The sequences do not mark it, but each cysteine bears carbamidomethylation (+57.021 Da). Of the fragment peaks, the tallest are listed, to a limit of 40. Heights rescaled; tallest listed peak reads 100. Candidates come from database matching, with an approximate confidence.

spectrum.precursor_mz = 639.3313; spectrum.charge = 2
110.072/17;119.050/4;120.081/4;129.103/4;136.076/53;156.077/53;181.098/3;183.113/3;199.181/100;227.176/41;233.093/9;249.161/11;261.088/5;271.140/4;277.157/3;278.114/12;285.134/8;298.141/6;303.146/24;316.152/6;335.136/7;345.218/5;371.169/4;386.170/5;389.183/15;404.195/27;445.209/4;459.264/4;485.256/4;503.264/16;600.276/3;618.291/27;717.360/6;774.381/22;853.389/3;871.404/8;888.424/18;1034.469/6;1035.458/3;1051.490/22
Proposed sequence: ILYNGVDVTFH (very strong, 99%)
Formula: C60H88N14O17
Precursor error: +2.2 ppm
Matched intensity: 88%
Bonds covered: 9 of 10
Organism: Homo sapiens
Order not shown by the fragments: none
Ions assigned:
- immonium H, 110.07
- immonium F, 120.08
- immonium Y, 136.08
- y1, 156.08
- a2, 199.18
- b2, 227.18
- internal LY-CO, 249.16
- internal NGV, 271.14
- internal LY, 277.16
- internal YN, 278.11
- y2-H2O, 285.13
- internal DVT-H2O, 298.14
- y2, 303.15
- internal DVT, 316.15
- internal YNG, 335.14
- internal NGVD, 386.17
- y3, 404.20
- y4-H2O, 485.26
- y4, 503.26
- y5-H2O, 600.28
- y5, 618.29
- y6, 717.36
- y7, 774.38
- y8-NH3, 871.40
- y8, 888.42
- y9-NH3, 1034.47
- y9, 1051.49

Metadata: This one is from Homo sapiens. Precursors were fragmented using HCD.